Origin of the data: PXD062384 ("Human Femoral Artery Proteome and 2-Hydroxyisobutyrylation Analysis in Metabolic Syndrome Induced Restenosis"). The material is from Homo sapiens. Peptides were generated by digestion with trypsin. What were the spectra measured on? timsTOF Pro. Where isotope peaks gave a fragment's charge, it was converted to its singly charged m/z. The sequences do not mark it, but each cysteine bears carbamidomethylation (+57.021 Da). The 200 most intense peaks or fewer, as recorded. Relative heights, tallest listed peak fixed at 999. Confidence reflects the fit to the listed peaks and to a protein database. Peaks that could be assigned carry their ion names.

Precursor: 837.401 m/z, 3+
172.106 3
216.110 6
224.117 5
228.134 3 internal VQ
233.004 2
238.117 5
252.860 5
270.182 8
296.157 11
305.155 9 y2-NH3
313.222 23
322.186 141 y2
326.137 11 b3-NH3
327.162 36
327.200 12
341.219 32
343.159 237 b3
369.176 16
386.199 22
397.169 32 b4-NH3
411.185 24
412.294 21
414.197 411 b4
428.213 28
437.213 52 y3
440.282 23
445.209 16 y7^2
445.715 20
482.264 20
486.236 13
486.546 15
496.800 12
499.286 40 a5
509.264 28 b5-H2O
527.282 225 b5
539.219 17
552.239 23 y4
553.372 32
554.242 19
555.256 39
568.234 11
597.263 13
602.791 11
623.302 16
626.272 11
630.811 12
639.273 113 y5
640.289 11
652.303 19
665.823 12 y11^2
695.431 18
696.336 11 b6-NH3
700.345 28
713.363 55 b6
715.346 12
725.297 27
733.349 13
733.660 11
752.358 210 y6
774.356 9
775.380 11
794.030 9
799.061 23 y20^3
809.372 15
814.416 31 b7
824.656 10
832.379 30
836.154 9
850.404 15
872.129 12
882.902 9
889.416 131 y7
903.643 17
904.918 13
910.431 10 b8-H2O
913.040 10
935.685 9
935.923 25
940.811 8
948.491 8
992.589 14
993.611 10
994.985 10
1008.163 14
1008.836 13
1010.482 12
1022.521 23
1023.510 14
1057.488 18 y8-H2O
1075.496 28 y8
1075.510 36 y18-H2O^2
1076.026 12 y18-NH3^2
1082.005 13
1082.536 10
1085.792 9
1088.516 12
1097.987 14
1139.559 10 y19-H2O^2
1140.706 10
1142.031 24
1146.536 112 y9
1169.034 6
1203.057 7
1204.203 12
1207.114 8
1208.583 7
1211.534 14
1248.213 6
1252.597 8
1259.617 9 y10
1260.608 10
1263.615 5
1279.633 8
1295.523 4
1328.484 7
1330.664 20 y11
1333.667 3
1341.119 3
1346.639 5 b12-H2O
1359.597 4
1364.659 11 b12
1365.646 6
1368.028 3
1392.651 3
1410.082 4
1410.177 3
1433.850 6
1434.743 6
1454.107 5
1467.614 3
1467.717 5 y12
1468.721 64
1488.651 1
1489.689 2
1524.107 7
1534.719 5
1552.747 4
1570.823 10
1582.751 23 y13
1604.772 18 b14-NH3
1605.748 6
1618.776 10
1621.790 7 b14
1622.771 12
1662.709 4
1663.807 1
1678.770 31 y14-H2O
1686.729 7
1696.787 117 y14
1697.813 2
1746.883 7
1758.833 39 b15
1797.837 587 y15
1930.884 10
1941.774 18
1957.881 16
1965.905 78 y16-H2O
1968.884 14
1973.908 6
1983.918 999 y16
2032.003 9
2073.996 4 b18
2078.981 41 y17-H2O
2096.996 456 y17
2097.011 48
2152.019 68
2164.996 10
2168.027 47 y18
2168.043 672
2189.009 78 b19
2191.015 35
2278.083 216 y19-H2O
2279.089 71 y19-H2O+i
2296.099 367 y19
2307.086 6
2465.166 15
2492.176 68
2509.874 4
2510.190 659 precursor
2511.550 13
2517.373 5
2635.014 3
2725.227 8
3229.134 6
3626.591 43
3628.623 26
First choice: DVQALWTNDHALAWHLSDDFR, probability 0.99
Modified residues: none; Formula: C113H160N32O34; Calculated monoisotopic mass: 2509.1775 Da; Intensity explained: 70%; Backbone bonds with an ion: 19 of 20; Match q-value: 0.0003; Source protein: Sushi domain-containing protein 2 (SUSD2, Q9UGT4); Taxon: Homo sapiens; Precursor neutral mass: 2509.181 Da; Residues the ladder does not order: F20-R21